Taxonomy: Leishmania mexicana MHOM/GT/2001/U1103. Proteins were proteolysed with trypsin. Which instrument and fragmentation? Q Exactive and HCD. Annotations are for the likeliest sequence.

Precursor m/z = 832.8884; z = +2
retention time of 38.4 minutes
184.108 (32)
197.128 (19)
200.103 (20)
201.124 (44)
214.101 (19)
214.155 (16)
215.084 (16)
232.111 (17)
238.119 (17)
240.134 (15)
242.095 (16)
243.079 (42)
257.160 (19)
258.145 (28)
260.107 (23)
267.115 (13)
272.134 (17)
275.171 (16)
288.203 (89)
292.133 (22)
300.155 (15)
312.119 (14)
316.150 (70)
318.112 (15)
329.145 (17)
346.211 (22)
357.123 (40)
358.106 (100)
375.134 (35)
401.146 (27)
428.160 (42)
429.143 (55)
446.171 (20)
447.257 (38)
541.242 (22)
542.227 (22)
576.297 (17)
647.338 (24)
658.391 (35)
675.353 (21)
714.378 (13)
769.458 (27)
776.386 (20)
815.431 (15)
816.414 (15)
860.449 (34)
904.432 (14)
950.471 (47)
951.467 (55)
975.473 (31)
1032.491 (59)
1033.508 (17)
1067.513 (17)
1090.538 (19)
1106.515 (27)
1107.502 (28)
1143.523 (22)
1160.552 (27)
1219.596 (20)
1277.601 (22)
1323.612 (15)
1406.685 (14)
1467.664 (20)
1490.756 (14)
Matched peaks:
  275.17 y2
  346.21 y3
  447.26 y4
  576.30 y5
  647.34 y6
  776.39 y7
  904.43 y8
  975.47 y9
  1106.52 y10
  1219.60 y11
  260.11 b2
  375.13 b3
  446.17 b4
  257.16 y2-H2O
  258.15 y2-NH3
  242.10 b2-H2O
  243.08 b2-NH3
  357.12 b3-H2O
  358.11 b3-NH3
  428.16 b4-H2O
  429.14 b4-NH3
  541.24 b5-H2O
  542.23 b5-NH3
  232.11 a2
  300.16 internal-DAI
  318.11 internal-MDA
  329.15 internal-AQE
Top hit: QMDAIMAQEAETAQK
Conf.: 99%
Modifications: none; Precursor mass error: +4.6 ppm; Intensity explained: 43%; Bond coverage: 12 of 14; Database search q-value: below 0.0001; From protein: Cilia- and flagella-associated protein 45 (LMXM_10_1150, E9ANC5); Residues: 164-178; Measured neutral mass: 1663.762 Da; Residues the ladder does not order: Q1-M2, Q14-K15